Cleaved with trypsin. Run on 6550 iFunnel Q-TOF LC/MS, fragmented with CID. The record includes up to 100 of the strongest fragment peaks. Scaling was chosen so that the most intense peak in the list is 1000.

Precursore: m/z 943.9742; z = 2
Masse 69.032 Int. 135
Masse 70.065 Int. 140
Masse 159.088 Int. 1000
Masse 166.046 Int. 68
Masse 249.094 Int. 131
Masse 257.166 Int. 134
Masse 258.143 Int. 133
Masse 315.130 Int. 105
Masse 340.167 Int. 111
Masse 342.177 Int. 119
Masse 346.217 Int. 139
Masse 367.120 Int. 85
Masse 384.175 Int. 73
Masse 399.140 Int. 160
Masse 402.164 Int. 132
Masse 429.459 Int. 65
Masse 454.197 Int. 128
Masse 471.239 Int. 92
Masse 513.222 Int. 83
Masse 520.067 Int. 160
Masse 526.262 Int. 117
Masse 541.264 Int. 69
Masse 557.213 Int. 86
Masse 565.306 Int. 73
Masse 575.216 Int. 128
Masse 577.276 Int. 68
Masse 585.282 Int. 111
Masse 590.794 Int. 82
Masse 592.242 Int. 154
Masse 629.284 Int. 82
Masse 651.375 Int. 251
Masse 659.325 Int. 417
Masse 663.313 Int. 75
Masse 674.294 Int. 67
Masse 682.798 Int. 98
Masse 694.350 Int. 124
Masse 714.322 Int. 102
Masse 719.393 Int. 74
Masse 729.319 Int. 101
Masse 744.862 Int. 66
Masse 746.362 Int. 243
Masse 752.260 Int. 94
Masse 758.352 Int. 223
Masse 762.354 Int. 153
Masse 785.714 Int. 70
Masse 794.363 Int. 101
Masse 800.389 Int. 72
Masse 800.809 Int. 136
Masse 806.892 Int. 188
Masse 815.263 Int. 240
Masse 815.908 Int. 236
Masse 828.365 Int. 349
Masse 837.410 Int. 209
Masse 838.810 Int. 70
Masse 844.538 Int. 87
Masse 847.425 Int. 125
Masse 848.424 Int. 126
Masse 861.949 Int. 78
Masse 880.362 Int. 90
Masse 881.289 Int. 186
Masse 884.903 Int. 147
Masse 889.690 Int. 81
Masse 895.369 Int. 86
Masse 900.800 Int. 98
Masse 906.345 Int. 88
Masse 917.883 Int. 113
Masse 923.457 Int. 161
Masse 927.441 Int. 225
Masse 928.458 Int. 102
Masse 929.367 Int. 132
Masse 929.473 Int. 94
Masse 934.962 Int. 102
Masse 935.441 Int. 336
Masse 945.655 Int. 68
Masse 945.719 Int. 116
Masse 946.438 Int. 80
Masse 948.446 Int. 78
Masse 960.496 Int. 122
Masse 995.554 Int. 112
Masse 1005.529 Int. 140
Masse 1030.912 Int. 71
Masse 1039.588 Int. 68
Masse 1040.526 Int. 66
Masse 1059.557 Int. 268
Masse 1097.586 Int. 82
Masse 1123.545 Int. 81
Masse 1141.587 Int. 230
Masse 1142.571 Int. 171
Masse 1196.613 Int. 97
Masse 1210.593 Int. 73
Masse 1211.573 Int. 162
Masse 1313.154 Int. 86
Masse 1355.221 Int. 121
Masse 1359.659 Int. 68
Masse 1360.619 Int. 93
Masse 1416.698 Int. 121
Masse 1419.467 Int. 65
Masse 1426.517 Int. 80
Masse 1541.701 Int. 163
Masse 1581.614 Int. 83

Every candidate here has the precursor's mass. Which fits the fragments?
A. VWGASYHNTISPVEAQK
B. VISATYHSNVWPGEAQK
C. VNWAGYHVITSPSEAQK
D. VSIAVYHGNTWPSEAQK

C.

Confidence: 0.99
Explained peaks: 659.33 y6 | 746.36 y7 | 847.43 y8 | 960.50 y9 | 1059.56 y10 | 1196.61 y11 | 1359.66 y12 | 1416.70 y13 | 837.41 y15++ | 471.24 b4 | 828.37 b7 | 927.44 b8 | 1040.53 b9 | 1141.59 b10 | 1541.70 b14 | 806.89 b15++ | 258.14 y2-NH3 | 454.20 b4-NH3 | 674.29 b6-NH3 | 1123.55 b10-H2O | 1210.59 b11-H2O | 1211.57 b11-NH3 | 762.35 b14-H2O++ | 934.96 precursor-H2O++ | 935.44 precursor-NH3++ | 70.07 immonium P | 159.09 immonium W | 848.42 y8 iso1